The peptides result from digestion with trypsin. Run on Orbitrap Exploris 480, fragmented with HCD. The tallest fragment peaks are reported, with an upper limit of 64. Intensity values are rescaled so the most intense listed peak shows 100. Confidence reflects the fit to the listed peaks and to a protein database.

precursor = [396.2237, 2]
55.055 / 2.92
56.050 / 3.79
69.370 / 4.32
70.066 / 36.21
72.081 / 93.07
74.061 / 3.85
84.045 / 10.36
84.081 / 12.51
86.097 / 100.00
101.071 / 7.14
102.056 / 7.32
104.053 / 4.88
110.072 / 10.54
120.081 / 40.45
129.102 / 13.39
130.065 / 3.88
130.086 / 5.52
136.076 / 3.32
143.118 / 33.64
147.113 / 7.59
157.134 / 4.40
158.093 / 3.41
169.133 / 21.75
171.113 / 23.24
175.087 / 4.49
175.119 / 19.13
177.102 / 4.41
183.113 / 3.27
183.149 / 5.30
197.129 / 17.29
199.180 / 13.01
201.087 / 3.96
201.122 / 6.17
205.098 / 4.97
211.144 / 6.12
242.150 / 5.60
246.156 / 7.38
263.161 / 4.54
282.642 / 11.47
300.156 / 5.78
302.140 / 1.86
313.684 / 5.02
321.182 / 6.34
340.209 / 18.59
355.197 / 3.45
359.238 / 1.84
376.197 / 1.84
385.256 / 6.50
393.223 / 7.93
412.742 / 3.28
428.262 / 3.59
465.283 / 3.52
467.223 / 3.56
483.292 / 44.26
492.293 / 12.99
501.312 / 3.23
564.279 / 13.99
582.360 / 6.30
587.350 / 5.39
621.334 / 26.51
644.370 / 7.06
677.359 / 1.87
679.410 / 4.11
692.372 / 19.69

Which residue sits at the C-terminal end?
R, arginine.

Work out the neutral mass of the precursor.
The neutral mass is 790.433 Da, from (m/z − 1.00728) × 2.

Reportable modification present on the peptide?
The answer is no.

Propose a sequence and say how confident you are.
VAEVFAR, 99%

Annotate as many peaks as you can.
72.081 -> imm V; 84.045 -> imm E-H2O; 102.056 -> imm E; 120.081 -> imm F; 143.118 -> a2; 158.093 -> y1-NH3; 171.113 -> b2; 175.119 -> y1; 246.156 -> y2; 300.156 -> b3; 376.197 -> y3-NH3; 393.223 -> y3; 492.293 -> y4; 621.334 -> y5; 692.372 -> y6